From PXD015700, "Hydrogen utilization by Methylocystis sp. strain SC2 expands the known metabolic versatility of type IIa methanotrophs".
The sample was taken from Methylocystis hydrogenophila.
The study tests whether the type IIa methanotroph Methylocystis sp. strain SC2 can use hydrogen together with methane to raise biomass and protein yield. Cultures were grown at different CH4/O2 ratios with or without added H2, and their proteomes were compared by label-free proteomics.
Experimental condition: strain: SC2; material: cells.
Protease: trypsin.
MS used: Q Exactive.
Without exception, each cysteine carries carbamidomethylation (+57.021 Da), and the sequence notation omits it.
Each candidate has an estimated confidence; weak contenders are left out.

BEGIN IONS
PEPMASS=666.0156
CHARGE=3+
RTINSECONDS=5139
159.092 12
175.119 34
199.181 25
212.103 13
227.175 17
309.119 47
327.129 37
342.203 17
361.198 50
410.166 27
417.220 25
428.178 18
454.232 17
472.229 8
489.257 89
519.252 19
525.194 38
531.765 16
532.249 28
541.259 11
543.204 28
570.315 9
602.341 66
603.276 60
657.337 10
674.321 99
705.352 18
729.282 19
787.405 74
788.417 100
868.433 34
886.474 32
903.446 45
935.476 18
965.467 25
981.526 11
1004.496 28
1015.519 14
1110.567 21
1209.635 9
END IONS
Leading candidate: ILDVESPNLEVLAADNQR, firm, 99%
Modified residues: none
Formula: C85H142N24O31
Calculated mass: 1995.0273 Da
Share of listed intensity explained: 41%
Bond coverage: 11 of 17
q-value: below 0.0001
Observed mass: 1995.025 Da
Residues the ladder does not order: V4-E5, S6-N8, N16-Q17
Ions assigned: y6 = 674.321; y7 = 787.405; y1 = 175.119; b8 = 868.433; y8 = 886.474; y4 = 532.249; y3 = 417.220; a2 = 199.181; b10 = 1110.567; y13-NH3++ = 705.352; internal-ESPN = 428.178; internal-PNLE = 454.232; b3 = 342.203; b2 = 227.175; y9 = 1015.519; internal-PN = 212.103; b9 = 981.526; b5 = 570.315; b11 = 1209.635